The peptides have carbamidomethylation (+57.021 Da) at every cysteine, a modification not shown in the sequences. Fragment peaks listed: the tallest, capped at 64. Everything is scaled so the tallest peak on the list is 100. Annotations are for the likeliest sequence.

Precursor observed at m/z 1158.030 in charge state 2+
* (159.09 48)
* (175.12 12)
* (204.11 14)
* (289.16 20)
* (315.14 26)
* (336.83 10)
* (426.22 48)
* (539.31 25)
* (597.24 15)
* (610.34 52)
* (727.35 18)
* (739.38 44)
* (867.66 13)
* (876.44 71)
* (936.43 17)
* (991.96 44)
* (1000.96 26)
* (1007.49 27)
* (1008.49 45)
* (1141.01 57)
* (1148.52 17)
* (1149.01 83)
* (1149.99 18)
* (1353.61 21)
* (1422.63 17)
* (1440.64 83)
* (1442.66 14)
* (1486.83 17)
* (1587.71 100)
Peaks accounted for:
175.12 y1 +R
289.16 y2 +N
426.22 y3 +H
539.31 y4 +L
610.34 y5 +A
739.38 y6 +E
876.44 y7 +H
1007.49 y8 +M
1353.61 y11 +CSV
1440.64 y12 +S
1587.71 y13 +F
936.43 y16(2+) +GNI
315.14 b2 +WQ
727.35 b6
1422.63 y12-H2O
597.24 b5-NH3
1148.52 parent-H2O(2+)
1149.01 parent-NH3(2+)
159.09 imm(W)
1008.49 y8 13C
First choice: WQQGNIFSCSVMHEALHNR selected as M+1 - 80% or WQQ(+0.98)GNIFSCSVMHEALHNR - 5%
The extra dalton could be deamidation or an isotope peak.

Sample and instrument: Sample species: Homo sapiens. Conditions of this sample: material: serum antibodies; clinical group: pemphigus; extract: desmoglein affinity column unbound fraction; method: LC-MS/MS, Q Exactive Plus. The proteins had been digested by trypsin. Fragmentation was carried out by HCD.